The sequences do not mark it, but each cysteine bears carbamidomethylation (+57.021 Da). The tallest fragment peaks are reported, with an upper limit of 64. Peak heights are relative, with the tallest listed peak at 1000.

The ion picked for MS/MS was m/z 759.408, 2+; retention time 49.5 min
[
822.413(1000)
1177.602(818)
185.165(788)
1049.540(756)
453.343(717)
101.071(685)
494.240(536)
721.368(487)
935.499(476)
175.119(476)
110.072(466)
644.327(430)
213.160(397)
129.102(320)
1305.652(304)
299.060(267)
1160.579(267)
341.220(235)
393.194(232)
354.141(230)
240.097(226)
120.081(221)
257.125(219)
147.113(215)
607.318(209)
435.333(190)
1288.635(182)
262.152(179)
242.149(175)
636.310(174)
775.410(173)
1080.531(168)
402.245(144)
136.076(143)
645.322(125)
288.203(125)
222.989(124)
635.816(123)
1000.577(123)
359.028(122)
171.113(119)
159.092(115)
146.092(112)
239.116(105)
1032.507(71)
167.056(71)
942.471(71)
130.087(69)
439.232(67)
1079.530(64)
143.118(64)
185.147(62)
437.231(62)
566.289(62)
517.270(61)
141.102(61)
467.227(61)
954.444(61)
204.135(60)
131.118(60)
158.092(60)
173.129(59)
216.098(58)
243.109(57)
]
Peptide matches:
- VLQQNLTNITMSR	99%
PTMs: none; Bonds covered: 11 of 12; Source protein: Exocyst complex component 4 (EXOC4, Q96A65); Species: Homo sapiens
Peak annotations: y1 at 175.119 | y2 at 262.152 | y3 at 393.194 | y4 at 494.240 | y5 at 607.318 | y6 at 721.368 | y7 at 822.413 | y8 at 935.499 | y9 at 1049.540 | y10 at 1177.602 | y11 at 1305.652 | b2 at 213.160 | b3 at 341.220 | y1-NH3 at 158.092 | y9-NH3 at 1032.507 | y10-NH3 at 1160.579 | y11-NH3 at 1288.635 | y11-H2O++ at 644.327 | b5-NH3 at 566.289 | a2 at 185.165 | internal TN at 216.098 | internal LQ at 242.149 | internal QN at 243.109 | internal QQ at 257.125 | Q immonium at 101.071

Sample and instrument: The sample was sourced from Homo sapiens. The sample: material: liver tissue; method: LC-MS/MS, Q Exactive HF. The spectra were recorded with HCD fragmentation.